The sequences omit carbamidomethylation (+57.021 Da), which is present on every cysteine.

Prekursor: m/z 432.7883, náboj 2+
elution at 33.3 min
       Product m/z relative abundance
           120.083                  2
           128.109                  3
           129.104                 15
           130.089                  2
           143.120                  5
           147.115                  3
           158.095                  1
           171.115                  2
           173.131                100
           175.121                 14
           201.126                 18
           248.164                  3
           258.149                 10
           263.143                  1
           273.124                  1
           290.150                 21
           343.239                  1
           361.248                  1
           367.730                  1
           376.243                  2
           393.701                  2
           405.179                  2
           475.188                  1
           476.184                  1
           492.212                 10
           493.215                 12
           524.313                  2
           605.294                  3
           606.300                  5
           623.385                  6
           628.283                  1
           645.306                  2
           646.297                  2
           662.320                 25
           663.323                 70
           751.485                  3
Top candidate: IKVYITK (90%)
Modified residues: none
Molecular formula: C42H73N9O10
Calculated monoisotopic mass: 863.5480 Da
Backbone bonds with an ion: 6 of 6
Source protein: Transcription termination/antitermination protein NusA (nusA, A0A1D2LU93)
Precursor neutral mass: 863.562 Da
Labelled peaks: 129.104 = y1-H2O | 623.385 = y5 | 147.115 = y1 | 751.485 = y6 | 248.164 = y2 | 376.243 = y6²⁺ | 524.313 = y4 | 130.089 = y1-NH3 | 367.730 = y6-NH3²⁺ | 343.239 = y3-H2O | 361.248 = y3
Apparently also in the isolation window: SLGLSDDR, 2+, precursor 431.72. Ions: 175.121 = y1 | 201.126 = b2 | 258.149 = b3 | 290.150 = y2 | 405.179 = y3 | 492.212 = y4 | 605.294 = y5 | 662.320 = y6

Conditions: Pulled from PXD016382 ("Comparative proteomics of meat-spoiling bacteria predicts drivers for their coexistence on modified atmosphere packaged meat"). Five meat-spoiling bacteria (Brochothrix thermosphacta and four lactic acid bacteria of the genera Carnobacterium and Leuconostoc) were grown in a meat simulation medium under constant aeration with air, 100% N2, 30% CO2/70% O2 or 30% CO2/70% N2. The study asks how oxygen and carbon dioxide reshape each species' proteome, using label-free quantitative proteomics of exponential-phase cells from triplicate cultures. Sample details: material: bacterial cells; medium: meat simulation medium; time: exponential growth phase. Protease: trypsin. Measured on Q Exactive HF-X (HCD).